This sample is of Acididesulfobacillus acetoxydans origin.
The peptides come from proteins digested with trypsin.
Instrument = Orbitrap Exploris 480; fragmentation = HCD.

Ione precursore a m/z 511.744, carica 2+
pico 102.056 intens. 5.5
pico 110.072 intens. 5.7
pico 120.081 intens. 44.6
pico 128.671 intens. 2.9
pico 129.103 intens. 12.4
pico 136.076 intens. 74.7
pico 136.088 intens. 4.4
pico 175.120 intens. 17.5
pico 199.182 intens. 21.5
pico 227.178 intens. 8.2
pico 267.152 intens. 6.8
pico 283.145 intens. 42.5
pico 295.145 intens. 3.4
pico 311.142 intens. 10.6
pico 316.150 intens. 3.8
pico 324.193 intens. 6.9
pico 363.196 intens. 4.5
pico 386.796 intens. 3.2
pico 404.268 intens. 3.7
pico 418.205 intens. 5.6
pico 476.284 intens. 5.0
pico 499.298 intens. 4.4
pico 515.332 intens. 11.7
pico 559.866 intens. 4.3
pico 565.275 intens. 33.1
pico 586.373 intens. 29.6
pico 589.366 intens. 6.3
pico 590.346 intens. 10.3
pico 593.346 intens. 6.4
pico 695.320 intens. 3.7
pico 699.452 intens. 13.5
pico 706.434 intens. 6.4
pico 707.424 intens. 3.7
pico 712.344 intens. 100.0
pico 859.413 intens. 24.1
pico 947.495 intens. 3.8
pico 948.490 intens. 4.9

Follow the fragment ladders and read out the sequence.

Neutral mass 1021.473 Da (precursor m/z 511.744, 2+).

y ions: C-terminus first, starting mass water plus a proton (19.018):
y1 175.120: +156.102 = R
y3 418.205: +243.085 = perhaps D + Q, or E + N, or G + W (order unknown)
y4 565.275: +147.070 = F
y5 712.344: +147.069 = F
y6 859.413: +147.069 = F
The whole peptide (MH+) lies 163.07 above the last y ion, matching Y

That gives YFFF{243.085}R; these steps do not settle the rest.

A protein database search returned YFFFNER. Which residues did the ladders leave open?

243.085 = NE (calculated 243.086)
Its calculated mass is 1021.466 Da, and the precursor gives 1021.473.

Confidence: high, 99%
Peaks accounted for:
- 102.056: imm. E
- 120.081: imm. F
- 136.076: imm. Y
- 175.120: y1
- 267.152: int(FF-CO)
- 283.145: y4++
- 295.145: int(FF)
- 311.142: b2
- 418.205: y3
- 565.275: y4
- 695.320: y5-NH3
- 712.344: y5
- 859.413: y6